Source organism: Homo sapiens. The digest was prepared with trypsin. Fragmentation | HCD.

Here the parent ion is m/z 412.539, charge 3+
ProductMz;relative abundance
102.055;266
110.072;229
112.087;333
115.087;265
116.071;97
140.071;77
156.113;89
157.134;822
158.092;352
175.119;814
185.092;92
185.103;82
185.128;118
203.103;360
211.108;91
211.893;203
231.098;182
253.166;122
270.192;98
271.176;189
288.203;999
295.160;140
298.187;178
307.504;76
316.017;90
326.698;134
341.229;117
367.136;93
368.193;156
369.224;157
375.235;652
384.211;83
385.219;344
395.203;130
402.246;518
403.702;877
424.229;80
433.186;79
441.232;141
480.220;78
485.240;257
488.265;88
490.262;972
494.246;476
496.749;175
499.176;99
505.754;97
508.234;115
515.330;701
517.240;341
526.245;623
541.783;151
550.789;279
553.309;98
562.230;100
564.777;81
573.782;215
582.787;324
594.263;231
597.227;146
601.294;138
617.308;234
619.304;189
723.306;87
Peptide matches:
1. ALRM(ox)EEDSIR - 99%
PTMs: oxidation on M4
Matched intensity: 55%
Source protein: Transcription factor ETV6 (ETV6, P41212)
Annotation: {"102.055": "Imm-E", "112.087": "Imm-R-NH3", "157.134": "a2", "158.092": "y1-NH3", "175.119": "y1", "185.128": "b2", "270.192": "y2-H2O", "271.176": "y2-NH3", "288.203": "y2", "341.229": "b3", "375.235": "y3", "433.186": "int(RM(ox)E)", "488.265": "b4", "490.262": "y4", "494.246": "y8-CH4SO(2+)", "517.240": "y8-H2O(2+)", "526.245": "y8(2+)", "550.789": "y9-CH4SO(2+)", "553.309": "b5-CH4SO", "562.230": "int(RM(ox)EE)", "573.782": "y9-H2O(2+)", "582.787": "y9(2+)", "601.294": "y5-H2O", "617.308": "b5", "619.304": "y5"}